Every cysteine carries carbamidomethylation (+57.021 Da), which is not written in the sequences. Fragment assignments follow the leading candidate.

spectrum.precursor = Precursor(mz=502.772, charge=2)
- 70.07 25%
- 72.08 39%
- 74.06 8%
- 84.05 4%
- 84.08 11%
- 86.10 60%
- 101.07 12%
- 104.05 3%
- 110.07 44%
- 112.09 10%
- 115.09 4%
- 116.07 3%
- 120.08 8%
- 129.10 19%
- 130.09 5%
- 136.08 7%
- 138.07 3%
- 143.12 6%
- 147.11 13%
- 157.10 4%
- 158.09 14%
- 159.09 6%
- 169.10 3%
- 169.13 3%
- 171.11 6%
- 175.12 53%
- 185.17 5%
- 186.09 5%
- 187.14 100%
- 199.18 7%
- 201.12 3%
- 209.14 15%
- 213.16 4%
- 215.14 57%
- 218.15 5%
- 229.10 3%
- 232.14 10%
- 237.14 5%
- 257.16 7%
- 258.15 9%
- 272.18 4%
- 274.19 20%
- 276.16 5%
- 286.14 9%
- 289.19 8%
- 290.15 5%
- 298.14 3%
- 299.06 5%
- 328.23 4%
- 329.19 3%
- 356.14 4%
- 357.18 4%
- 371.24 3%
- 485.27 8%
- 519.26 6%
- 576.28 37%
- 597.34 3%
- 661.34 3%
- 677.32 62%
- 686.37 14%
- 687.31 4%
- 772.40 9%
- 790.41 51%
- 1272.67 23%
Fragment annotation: 187.14 [a2+], 677.32 [y7+], 86.10 [immonium L/I], 215.14 [b2+], 175.12 [y1+], 790.41 [y8+], 576.28 [y6+], 158.09 [y1-NH3+], 112.09 [immonium R-NH3], 232.14 [y2+], 772.40 [y8-H2O+], 74.06 [a1+], 519.26 [y5+], 328.23 [b3+], 84.05 [immonium E-H2O]
Suggested sequence: TLLTGSAEGR (confidence 99%)
Modifications: none
Formula: C41H73N13O16
Explained intensity: 54%
Backbone bonds with an ion: 6 of 9
Source protein: S-adenosyl methyltransferase (SRIMR7_02025, A0ABY3YSG7)
Position in protein: 117-126
Measured neutral mass: 1003.529 Da

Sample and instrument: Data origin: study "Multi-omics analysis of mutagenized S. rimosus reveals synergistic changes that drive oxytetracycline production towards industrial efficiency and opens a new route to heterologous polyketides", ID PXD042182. Organism(s): Streptomyces rimosus subsp. rimosus. Recorded for this sample: material: cells. The sample was digested using trypsin. Tandem mass spectra were obtained on Q Exactive HF. The peak lists were processed by MaxQuant, which moves fragments of known charge to their 1+ m/z.